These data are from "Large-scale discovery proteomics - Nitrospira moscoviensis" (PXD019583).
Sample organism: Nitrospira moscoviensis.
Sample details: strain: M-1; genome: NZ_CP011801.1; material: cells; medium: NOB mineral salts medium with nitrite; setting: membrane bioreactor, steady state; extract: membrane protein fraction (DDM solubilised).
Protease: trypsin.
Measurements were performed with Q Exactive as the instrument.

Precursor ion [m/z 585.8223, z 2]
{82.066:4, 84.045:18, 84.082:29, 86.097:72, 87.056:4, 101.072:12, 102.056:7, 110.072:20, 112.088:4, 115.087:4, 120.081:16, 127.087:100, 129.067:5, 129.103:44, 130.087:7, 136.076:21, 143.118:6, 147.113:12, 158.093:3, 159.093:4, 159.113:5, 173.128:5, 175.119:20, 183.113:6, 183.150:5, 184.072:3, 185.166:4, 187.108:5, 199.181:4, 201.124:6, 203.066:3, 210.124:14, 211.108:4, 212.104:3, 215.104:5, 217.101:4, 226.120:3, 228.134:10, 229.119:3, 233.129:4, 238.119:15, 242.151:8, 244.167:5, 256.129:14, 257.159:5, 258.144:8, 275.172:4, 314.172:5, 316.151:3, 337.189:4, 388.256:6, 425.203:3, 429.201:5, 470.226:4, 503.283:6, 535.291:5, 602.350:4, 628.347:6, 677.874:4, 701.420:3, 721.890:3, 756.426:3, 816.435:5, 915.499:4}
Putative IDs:
  (cam)-PTVDVVDLQK (confidence 0.70)
Precursor neutral mass: 1169.630 Da
What each peak is:
{82.066:4 = none, 84.045:18 = immonium Q-17, 84.082:29 = immonium K-17, 86.097:72 = immonium L/I, 87.056:4 = none, 101.072:12 = immonium Q, 102.056:7 = none, 110.072:20 = none, 112.088:4 = none, 115.087:4 = none, 120.081:16 = none, 127.087:100 = a1, 129.067:5 = none, 129.103:44 = y1-18, 130.087:7 = y1-17, 136.076:21 = none, 143.118:6 = none, 147.113:12 = y1, 158.093:3 = none, 159.093:4 = none, 159.113:5 = none, 173.128:5 = int. TV-28, 175.119:20 = none, 183.113:6 = int. TV-18, 183.150:5 = none, 184.072:3 = none, 185.166:4 = none, 187.108:5 = int. VD-28, 199.181:4 = none, 201.124:6 = int. TV, 203.066:3 = none, 210.124:14 = none, 211.108:4 = none, 212.104:3 = none, 215.104:5 = int. VD, 217.101:4 = none, 226.120:3 = none, 228.134:10 = a2, 229.119:3 = int. DL, 233.129:4 = none, 238.119:15 = b2-18, 242.151:8 = int. LQ, 244.167:5 = none, 256.129:14 = b2, 257.159:5 = y2-18, 258.144:8 = y2-17, 275.172:4 = y2, 314.172:5 = int. VDV, 316.151:3 = int. TVD, 337.189:4 = b3-18, 388.256:6 = y3, 425.203:3 = none, 429.201:5 = int. DVVD, 470.226:4 = b4, 503.283:6 = y4, 535.291:5 = none, 602.350:4 = y5, 628.347:6 = none, 677.874:4 = none, 701.420:3 = y6, 721.890:3 = none, 756.426:3 = none, 816.435:5 = none, 915.499:4 = none}